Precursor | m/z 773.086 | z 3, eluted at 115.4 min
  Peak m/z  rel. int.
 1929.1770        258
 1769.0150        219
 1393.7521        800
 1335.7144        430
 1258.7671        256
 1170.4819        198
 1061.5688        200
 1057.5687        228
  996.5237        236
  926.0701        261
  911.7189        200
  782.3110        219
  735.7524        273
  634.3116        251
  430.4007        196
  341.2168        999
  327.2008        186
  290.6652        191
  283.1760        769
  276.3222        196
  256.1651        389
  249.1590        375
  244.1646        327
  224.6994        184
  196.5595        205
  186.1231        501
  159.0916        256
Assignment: AAIAWEPGKPLSIEDVEVAPPK
Probability correct: 60%
Neutral mass: 2316.236 Da
Ion assignments:
341.2168 y3
1393.7521 y13
283.1760 int. PGK
256.1651 b3
244.1646 y2
159.0916 imm W
327.2008 b4

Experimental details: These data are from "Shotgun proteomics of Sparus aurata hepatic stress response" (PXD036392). Origin (species): Sparus aurata. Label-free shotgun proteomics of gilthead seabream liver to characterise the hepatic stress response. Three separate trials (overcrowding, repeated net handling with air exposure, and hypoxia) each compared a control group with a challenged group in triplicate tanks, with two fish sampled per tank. Recorded for this sample: material: liver; trial: overcrowding; time: 54 days. The enzyme used for digestion was trypsin. The measurements were made on Q Exactive.